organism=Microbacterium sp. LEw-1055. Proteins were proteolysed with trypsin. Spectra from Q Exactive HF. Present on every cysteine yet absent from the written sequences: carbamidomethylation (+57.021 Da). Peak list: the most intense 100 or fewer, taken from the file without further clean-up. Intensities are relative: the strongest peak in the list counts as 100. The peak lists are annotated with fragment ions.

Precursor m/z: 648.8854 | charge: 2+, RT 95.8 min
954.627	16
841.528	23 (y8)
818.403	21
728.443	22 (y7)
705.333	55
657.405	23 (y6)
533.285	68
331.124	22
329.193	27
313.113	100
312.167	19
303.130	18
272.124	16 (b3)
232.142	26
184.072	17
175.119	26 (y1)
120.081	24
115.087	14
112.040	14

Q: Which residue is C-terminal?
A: Arginine, R.

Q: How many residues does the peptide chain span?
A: Number of residues: 13.

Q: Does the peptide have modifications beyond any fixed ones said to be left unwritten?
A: No, there is none to report.

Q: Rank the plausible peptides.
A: {"EAAALLAGLQLAR": "99%"}